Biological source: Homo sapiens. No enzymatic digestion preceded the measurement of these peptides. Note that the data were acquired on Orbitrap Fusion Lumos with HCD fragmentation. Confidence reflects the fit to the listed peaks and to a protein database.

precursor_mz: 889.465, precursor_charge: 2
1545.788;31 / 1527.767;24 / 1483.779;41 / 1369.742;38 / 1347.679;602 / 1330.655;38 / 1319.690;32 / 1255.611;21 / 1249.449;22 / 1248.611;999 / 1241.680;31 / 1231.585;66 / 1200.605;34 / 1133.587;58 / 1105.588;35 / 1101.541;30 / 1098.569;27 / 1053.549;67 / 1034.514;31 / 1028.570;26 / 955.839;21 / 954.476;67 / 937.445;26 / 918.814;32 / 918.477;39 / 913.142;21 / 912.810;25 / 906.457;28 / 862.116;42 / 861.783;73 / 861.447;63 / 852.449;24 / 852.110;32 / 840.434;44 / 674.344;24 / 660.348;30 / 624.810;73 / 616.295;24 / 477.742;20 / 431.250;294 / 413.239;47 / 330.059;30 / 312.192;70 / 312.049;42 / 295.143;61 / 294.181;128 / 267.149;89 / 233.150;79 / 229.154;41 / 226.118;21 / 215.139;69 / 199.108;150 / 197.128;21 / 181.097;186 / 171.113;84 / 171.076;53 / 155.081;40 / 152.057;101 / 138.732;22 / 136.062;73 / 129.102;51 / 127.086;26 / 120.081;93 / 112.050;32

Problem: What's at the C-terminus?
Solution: T, threonine.

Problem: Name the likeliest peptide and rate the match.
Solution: FFNGANVRQVDVPTLT
Conf.: 0.99
Alternatives: none

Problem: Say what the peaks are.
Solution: 233.15 y2 +LT | 431.25 y4 +PT | 1028.57 y9 | 1241.68 y11 +NV | 1369.74 y13 +GA | 1483.78 y14 +N | 295.14 b2 +FF | 906.46 b8 | 1034.51 b9 +Q | 1133.59 b10 +V | 1248.61 b11 +D | 624.81 b11++ | 1347.68 b12 +V | 674.34 b12++ | 1545.79 b14 +PT | 215.14 y2-H2O | 413.24 y4-H2O | 1231.59 b11-NH3 | 616.30 b11-NH3++ | 1330.66 b12-NH3 | 1527.77 b14-H2O | 267.15 a2 | 1105.59 a10 | 1319.69 a12 | 171.11 internal-PT-CO | 181.10 internal-PT-H2O | 197.13 internal-VP | 199.11 internal-PT | 294.18 internal-PTL-H2O | 312.19 internal-PTL | 120.08 immonium F

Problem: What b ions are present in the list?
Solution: b2, b8, b9, b10, b11, b12 and b14.

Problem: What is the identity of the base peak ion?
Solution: m/z 1248.611: b11, the first 11 residues (FFNGANVRQVD), charge 1+.